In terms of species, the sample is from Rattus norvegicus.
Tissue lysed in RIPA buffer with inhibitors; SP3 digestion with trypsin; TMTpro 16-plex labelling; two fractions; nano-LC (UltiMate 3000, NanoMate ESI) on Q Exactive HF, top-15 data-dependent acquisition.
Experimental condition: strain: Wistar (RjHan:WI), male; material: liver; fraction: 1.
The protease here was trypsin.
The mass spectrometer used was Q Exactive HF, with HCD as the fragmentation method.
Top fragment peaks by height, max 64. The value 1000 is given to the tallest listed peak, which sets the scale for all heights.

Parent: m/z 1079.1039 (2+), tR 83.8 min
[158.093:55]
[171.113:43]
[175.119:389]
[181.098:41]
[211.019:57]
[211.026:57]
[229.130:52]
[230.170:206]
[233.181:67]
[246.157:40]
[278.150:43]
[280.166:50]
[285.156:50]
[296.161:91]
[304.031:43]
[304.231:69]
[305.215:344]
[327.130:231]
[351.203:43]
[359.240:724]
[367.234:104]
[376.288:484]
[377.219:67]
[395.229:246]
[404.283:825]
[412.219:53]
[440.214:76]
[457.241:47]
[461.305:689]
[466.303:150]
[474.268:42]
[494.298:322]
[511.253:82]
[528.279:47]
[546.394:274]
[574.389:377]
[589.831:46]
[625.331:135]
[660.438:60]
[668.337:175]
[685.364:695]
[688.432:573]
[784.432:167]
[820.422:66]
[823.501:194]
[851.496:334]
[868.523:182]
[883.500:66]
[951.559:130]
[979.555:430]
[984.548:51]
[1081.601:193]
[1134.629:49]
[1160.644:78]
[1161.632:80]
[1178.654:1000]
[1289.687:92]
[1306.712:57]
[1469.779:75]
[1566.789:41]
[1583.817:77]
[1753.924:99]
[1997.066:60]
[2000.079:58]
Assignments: {"y(1) +R": 175.119, "y(2) +A": 246.157, "y(3) +L": 359.240, "y(4) +D": 474.268, "y(7) +PGG": 685.364, "y(8) +V": 784.432, "y(9) +V": 883.500, "y(10) +T": 984.548, "y(11) +P": 1081.601, "y(12) +P": 1178.654, "y(12)++": 589.831, "y(13) +Q": 1306.712, "y(14) +Y": 1469.779, "y(15) +N": 1583.817, "y(17) +GI": 1753.924, "b(1) +[TMTpro]-V": 404.283, "b(2) +G": 461.305, "b(3) +I": 574.389, "b(4) +N": 688.432, "b(5) +Y": 851.496, "b(6) +Q": 979.555, "y(1)-NH3": 158.093, "y(2)-NH3": 229.130, "y(4)-NH3": 457.241, "y(7)-NH3": 668.337, "y(12)-H2O": 1160.644, "y(12)-NH3": 1161.632, "y(13)-NH3": 1289.687, "y(15)-NH3": 1566.789, "a(1)": 376.288, "a(3)": 546.394, "a(4)": 660.438, "a(5)": 823.501, "a(6)": 951.559, "internal-GI": 171.113, "internal-PPT-H2O": 278.150, "internal-GIN": 285.156, "internal-PPT": 296.161, "internal-PGGD": 327.130, "internal-PPTV": 395.229, "internal-PGGDL": 440.214, "internal-PPTVV": 494.298, "internal-PGGDLA": 511.253, "intact tag": 305.215}
Matches:
- [TMTpro]-VGINYQPPTVVPGGDLAR: 99%
Modifications: a TMTpro tag on the N-terminus
Elemental formula: C91[13C]7H158N24[15N]2O28
Cleavages seen: 15 of 17
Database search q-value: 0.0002
Protein match: Tubulin alpha-1C chain (Tuba1c, Q6AYZ1)
Location: 353-370
Neutral mass: 2156.193 Da
Order taken from the database: P12-G14